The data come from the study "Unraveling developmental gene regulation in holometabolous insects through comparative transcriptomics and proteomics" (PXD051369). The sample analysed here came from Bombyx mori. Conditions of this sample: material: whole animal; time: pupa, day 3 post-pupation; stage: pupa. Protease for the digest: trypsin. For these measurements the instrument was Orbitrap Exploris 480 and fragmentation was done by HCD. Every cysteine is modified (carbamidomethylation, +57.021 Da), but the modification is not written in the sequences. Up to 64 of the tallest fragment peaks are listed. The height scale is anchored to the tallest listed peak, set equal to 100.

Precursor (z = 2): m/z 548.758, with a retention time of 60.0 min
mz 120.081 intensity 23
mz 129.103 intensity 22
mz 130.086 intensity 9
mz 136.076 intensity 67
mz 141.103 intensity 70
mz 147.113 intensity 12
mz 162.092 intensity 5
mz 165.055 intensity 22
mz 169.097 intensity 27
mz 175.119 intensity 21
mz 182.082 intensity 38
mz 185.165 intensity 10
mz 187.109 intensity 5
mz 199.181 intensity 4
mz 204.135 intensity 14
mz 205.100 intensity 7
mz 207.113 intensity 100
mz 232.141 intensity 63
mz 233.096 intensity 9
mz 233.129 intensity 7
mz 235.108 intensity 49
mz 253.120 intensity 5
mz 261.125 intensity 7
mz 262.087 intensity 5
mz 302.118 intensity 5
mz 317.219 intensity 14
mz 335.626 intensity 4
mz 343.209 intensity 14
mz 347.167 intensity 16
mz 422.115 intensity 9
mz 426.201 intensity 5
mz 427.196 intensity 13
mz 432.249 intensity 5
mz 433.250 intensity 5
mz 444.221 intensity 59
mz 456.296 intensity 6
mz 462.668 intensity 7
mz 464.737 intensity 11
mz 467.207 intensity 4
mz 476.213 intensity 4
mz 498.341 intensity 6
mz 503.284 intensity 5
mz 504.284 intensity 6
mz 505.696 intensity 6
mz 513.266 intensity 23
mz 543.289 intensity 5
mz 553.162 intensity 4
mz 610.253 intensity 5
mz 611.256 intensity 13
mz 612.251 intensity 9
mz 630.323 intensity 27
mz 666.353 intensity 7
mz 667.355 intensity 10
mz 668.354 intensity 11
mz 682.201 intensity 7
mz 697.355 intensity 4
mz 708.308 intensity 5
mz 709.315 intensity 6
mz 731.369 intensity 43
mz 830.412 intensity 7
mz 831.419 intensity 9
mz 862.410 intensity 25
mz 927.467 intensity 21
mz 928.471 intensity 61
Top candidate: SFMTSVPN(+0.98)GR
Assignment confidence: very high, 99%
Modifications: deamidation on N8 | Explained intensity: 45% | Bonds covered: 8 of 9 | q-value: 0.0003 | Protein: Alpha-N-acetylglucosaminidase (A0A8R2HRE7) | Location: 369-378 | Species: Bombyx mori
Annotated peaks:
mz 120.081 intensity 23 = immonium F
mz 129.103 intensity 22 = ?
mz 130.086 intensity 9 = ?
mz 136.076 intensity 67 = ?
mz 141.103 intensity 70 = ?
mz 147.113 intensity 12 = ?
mz 162.092 intensity 5 = ?
mz 165.055 intensity 22 = ?
mz 169.097 intensity 27 = internal-SV-H2O
mz 175.119 intensity 21 = y1
mz 182.082 intensity 38 = ?
mz 185.165 intensity 10 = ?
mz 187.109 intensity 5 = internal-SV
mz 199.181 intensity 4 = ?
mz 204.135 intensity 14 = ?
mz 205.100 intensity 7 = internal-MT-CO
mz 207.113 intensity 100 = a2
mz 232.141 intensity 63 = y2
mz 233.096 intensity 9 = internal-MT
mz 233.129 intensity 7 = ?
mz 235.108 intensity 49 = b2
mz 253.120 intensity 5 = ?
mz 261.125 intensity 7 = ?
mz 262.087 intensity 5 = ?
mz 302.118 intensity 5 = ?
mz 317.219 intensity 14 = ?
mz 335.626 intensity 4 = ?
mz 343.209 intensity 14 = ?
mz 347.167 intensity 16 = y3
mz 422.115 intensity 9 = ?
mz 426.201 intensity 5 = ?
mz 427.196 intensity 13 = y4-NH3
mz 432.249 intensity 5 = ?
mz 433.250 intensity 5 = ?
mz 444.221 intensity 59 = y4
mz 456.296 intensity 6 = ?
mz 462.668 intensity 7 = ?
mz 464.737 intensity 11 = ?
mz 467.207 intensity 4 = ?
mz 476.213 intensity 4 = ?
mz 498.341 intensity 6 = ?
mz 503.284 intensity 5 = ?
mz 504.284 intensity 6 = ?
mz 505.696 intensity 6 = ?
mz 513.266 intensity 23 = ?
mz 543.289 intensity 5 = y5
mz 553.162 intensity 4 = ?
mz 610.253 intensity 5 = ?
mz 611.256 intensity 13 = ?
mz 612.251 intensity 9 = ?
mz 630.323 intensity 27 = y6
mz 666.353 intensity 7 = ?
mz 667.355 intensity 10 = ?
mz 668.354 intensity 11 = ?
mz 682.201 intensity 7 = ?
mz 697.355 intensity 4 = ?
mz 708.308 intensity 5 = ?
mz 709.315 intensity 6 = ?
mz 731.369 intensity 43 = y7
mz 830.412 intensity 7 = ?
mz 831.419 intensity 9 = ?
mz 862.410 intensity 25 = y8
mz 927.467 intensity 21 = ?
mz 928.471 intensity 61 = ?